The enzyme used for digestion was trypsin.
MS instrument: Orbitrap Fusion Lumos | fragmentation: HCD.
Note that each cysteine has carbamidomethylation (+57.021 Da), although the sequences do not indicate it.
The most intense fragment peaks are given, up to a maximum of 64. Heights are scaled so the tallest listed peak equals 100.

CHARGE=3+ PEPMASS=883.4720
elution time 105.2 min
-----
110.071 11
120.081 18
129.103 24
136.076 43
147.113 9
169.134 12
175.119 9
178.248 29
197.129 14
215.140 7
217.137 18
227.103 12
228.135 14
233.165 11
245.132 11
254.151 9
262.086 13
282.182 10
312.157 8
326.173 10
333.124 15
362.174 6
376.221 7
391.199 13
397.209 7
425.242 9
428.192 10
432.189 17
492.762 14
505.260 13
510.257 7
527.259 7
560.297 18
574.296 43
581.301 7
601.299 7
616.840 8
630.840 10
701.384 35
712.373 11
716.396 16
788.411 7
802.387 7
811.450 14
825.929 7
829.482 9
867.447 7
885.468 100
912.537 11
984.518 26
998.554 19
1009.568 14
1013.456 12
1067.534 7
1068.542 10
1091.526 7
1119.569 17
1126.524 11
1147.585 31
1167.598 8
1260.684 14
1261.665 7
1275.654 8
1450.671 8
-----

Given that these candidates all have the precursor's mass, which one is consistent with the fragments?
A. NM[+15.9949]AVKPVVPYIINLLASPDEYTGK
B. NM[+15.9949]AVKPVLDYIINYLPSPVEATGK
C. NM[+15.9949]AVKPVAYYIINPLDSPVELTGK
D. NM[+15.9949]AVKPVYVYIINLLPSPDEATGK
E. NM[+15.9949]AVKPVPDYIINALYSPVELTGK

B fits best.

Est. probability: 0.99
Explained peaks:
y(1)-H2O 129.103
imm. Y 136.076
y(1) 147.113
internal PV-CO 169.134
internal PV 197.129
internal IN 228.135
b(2) 262.086
internal PVE 326.173
b(3) 333.124
y(4) 376.221
internal INY 391.199
internal PVEA 397.209
internal PVLD 425.242
b(4) 432.189
b(9)++ 492.762
y(5) 505.260
internal PSPVE 510.257
b(5) 560.297
b(10)++ 574.296
y(11)++ 581.301
b(11)++ 630.840
y(7) 701.384
y(8) 788.411
b(14)++ 825.929
y(9)-H2O 867.447
y(9) 885.468
b(9) 984.518
y(10) 998.554
b(10) 1147.585
b(11) 1260.684
y(12) 1275.654